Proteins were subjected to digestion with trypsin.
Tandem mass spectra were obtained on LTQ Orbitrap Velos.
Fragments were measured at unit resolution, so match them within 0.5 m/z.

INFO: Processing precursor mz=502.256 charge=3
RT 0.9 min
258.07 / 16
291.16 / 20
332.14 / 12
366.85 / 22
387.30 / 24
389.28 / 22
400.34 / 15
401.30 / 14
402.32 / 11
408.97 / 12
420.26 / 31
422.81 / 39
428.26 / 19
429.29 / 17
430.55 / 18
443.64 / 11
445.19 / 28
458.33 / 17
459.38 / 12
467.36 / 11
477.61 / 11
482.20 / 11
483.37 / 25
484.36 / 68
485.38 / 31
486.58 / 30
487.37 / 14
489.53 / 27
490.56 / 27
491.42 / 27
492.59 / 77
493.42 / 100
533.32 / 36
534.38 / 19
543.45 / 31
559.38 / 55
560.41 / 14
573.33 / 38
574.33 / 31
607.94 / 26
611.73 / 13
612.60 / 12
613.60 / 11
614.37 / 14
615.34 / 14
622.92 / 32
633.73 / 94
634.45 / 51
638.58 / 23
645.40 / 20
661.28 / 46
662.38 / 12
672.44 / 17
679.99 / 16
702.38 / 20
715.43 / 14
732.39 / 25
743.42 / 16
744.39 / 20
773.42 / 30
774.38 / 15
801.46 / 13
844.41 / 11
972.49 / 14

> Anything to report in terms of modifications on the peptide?
Modifications to report: none.

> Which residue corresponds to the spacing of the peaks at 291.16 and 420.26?
Measured gap 129.10 versus residue mass 129.04: a match to glutamate (E).

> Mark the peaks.
291.16 -> y3, 420.26 -> y4, 533.32 -> y5, 661.28 -> y6, 732.39 -> y7, 366.85 -> y7^2+, 622.92 -> y13^2+, 645.40 -> b6, 702.38 -> b7, 773.42 -> b8, 844.41 -> b9, 422.81 -> b9^2+, 972.49 -> b10, 543.45 -> b11^2+, 607.94 -> b12^2+, 679.99 -> b14^2+, 715.43 -> y7-NH3, 387.30 -> b8^2+ or a4, 662.38 -> y6 13C, 774.38 -> b8 13C

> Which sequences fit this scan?
IFGPTEGAAQLEGSK
Confidence: very strong

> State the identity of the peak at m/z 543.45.
The peak at m/z 543.45 belongs to b11^2+, i.e. the first 11 residues (IFGPTEGAAQL), charge 2+.

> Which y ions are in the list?
y3, y4, y5, y6, y7 and y13.

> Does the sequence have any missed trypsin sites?
No.

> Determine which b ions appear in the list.
b6, b7, b8, b9, b10, b11, b12 and b14.